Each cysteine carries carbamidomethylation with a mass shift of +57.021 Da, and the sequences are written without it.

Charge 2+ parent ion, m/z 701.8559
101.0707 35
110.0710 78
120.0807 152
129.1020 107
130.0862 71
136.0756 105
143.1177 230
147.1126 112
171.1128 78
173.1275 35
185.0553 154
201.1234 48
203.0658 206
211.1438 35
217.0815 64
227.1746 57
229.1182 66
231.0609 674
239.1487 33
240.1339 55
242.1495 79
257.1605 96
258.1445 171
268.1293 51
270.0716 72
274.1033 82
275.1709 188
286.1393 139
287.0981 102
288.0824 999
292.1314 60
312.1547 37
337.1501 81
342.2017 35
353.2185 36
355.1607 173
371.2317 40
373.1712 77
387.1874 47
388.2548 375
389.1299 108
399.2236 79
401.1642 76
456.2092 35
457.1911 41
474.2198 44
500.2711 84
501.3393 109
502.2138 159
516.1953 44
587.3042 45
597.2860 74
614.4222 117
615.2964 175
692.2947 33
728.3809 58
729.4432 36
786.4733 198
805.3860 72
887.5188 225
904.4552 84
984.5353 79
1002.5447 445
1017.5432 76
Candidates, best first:
#1 DDGLDTGDLLLQK (secure)
Formula: C59H99N15O24
Precursor mass error: -1.1 ppm
Intensity explained: 72%
Source protein: Cytosolic 10-formyltetrahydrofolate dehydrogenase (ALDH1L1, O75891)
Position in protein: 138-150
Taxon: Homo sapiens
Observed mass: 1401.697 Da
Residues whose order the peaks leave open: none
Fragment annotation:
101.0707 35 imm(Q)
110.0710 78 ?
120.0807 152 ?
129.1020 107 y1-H2O
130.0862 71 y1-NH3
136.0756 105 ?
143.1177 230 internal-GL-CO
147.1126 112 y1
171.1128 78 internal-GL
173.1275 35 ?
185.0553 154 ?
201.1234 48 internal-LD-CO
203.0658 206 a2
211.1438 35 ?
217.0815 64 internal-DT
227.1746 57 internal-LL
229.1182 66 internal-LD
231.0609 674 b2
239.1487 33 ?
240.1339 55 ?
242.1495 79 internal-LQ
257.1605 96 y2-H2O
258.1445 171 y2-NH3
268.1293 51 ?
270.0716 72 b3-H2O
274.1033 82 internal-DTG
275.1709 188 y2
286.1393 139 internal-DGL
287.0981 102 ?
288.0824 999 b3
292.1314 60 ?
312.1547 37 ?
337.1501 81 ?
342.2017 35 internal-DLL
353.2185 36 ?
355.1607 173 ?
371.2317 40 y3-NH3
373.1712 77 a4
387.1874 47 internal-GLDT
388.2548 375 y3
389.1299 108 internal-DTGD
399.2236 79 internal-GDLL
401.1642 76 b4
456.2092 35 ?
457.1911 41 ?
474.2198 44 ?
500.2711 84 ?
501.3393 109 y4
502.2138 159 ?
516.1953 44 b5
587.3042 45 ?
597.2860 74 ?
614.4222 117 y5
615.2964 175 ?
692.2947 33 ?
728.3809 58 ?
729.4432 36 y6
786.4733 198 y7
805.3860 72 ?
887.5188 225 y8
904.4552 84 ?
984.5353 79 y9-H2O
1002.5447 445 y9
1017.5432 76 ?

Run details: The sample under study is from Homo sapiens. Sample conditions: clinical group: histologically normal; time: adult; material: liver; extract: basic reversed-phase peptide fractionation; method: basic reversed-phase fractionation, LTQ Orbitrap Velos; fraction: 22. MS2 fragmentation method: HCD.